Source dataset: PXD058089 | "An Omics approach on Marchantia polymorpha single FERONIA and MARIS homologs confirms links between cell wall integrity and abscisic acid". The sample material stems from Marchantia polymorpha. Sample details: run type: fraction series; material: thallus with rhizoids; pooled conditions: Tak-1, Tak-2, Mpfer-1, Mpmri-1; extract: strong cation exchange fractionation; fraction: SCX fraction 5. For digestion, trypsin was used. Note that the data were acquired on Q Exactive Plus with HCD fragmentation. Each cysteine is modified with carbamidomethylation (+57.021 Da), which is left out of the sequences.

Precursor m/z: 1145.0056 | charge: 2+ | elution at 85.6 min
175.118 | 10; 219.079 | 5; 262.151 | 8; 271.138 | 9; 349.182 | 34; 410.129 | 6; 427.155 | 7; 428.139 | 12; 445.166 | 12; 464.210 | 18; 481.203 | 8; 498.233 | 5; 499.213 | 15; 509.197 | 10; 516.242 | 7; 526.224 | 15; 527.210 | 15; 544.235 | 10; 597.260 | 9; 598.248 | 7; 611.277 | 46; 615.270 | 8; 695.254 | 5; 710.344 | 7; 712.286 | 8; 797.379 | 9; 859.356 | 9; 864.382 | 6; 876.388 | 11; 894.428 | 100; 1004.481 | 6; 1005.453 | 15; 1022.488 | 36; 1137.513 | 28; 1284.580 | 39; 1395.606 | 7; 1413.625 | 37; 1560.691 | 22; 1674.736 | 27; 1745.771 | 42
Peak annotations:
  175.118 y1 +R
  262.151 y2 +S
  349.182 y3 +S
  464.210 y4 +D
  611.277 y5 +F
  710.344 y6 +V
  797.379 y7 +S
  894.428 y8 +P
  1022.488 y9 +Q
  1137.513 y10 +D
  1284.580 y11 +F
  1413.625 y12 +E
  1560.691 y13 +F
  1674.736 y14 +N
  1745.771 y15 +A
  445.166 b5
  544.235 b6 +V
  615.270 b7 +A
  876.388 b9 +NF
  1004.481 y9-18
  1005.453 y9-17
  864.382 y15-18(2+)
  427.155 b5-18
  428.139 b5-17
  526.224 b6-18
  527.210 b6-17
  597.260 b7-18
  598.248 b7-17
  712.286 b8-17
  859.356 b9-17
  516.242 a6
  271.138 int. NGV
Interpretation: DGTNGVANFEFDQPSVFDSSR
Confidence: 0.99
Modified residues: none
Calculated monoisotopic mass: 2287.9982 Da
Share of listed intensity explained: 91%
Backbone bonds with an ion: 16 of 20
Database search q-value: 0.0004
Observed mass: 2287.997 Da